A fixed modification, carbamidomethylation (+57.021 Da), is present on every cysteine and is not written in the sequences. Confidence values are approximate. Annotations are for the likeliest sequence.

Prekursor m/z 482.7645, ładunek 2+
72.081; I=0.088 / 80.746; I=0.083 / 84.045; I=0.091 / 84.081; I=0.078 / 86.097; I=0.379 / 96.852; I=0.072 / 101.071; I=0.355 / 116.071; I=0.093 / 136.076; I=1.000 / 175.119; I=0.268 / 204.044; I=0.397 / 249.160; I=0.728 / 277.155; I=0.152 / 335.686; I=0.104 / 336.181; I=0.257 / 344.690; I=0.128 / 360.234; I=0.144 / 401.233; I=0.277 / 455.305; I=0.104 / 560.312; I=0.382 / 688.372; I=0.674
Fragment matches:
| m/z | ion |
|---|---|
| 136.076 | immonium Y |
| 249.160 | a2 |
| 688.372 | y6 |
| 560.312 | y5 |
| 86.097 | immonium L/I |
| 101.071 | immonium Q |
| 401.233 | y7++ |
| 175.119 | y1 |
| 336.181 | y6-NH3++ |
| 277.155 | b2 |
| 360.234 | y3 |
| 344.690 | y6++ |
| 335.686 | y6-H2O++ |
| 84.045 | immonium E-H2O |
| 84.081 | immonium K-NH3 |
Top candidate: YLQAEGKR 0.99
Formula: C42H69N13O13 | Theoretical neutral mass: 963.5138 Da | Error: +0.7 ppm | Share of listed intensity explained: 86% | Bonds covered: 5 of 7 | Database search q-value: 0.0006 | Organism: Pseudomonas aeruginosa | Order taken from the database: A4-E5, G6-K7

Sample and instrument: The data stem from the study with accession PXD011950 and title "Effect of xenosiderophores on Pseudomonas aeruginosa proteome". Organism: Pseudomonas aeruginosa PAO1. Experimental condition: strain: PAO1; material: cell lysate; medium: iron-starvation medium. Digestion: trypsin. The mass spectrometer used for acquisition was Q Exactive.